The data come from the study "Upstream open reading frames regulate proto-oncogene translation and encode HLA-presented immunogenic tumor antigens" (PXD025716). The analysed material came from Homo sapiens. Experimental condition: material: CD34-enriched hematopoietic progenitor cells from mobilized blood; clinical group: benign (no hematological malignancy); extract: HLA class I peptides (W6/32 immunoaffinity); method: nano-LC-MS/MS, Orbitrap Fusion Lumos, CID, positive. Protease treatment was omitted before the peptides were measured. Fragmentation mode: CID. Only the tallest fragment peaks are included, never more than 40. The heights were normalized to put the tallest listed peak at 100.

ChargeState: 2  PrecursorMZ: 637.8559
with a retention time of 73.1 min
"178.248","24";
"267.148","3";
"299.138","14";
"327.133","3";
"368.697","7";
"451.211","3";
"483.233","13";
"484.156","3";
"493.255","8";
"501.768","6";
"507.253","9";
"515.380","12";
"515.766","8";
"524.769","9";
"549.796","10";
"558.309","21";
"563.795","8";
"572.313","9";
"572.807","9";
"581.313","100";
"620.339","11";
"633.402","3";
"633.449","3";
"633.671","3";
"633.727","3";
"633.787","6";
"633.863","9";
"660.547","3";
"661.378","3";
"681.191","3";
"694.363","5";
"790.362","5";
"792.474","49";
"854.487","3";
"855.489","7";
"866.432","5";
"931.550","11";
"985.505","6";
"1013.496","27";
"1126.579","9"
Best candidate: YYRPRFFLL
Conf.: almost certain, 99%
Also possible: n/a
Calculated mass: 1273.6972 Da; Explained intensity: 39%; Bonds covered: 5 of 8; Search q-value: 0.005; Protein match: DNA (cytosine-5)-methyltransferase 1 (DNMT1, P26358); Residues: 1257-1265; Species: Homo sapiens; Measured neutral mass: 1273.697 Da
Identified fragments: 792.474 = y6, 327.133 = b2, 483.233 = b3, 368.697 = b5^2, 515.766 = b7^2, 572.313 = b8^2, 931.550 = y7-17, 866.432 = b6-17, 1013.496 = b7-17, 507.253 = b7-17^2, 1126.579 = b8-17, 563.795 = b8-17^2, 299.138 = a2, 661.378 = internal PRFFL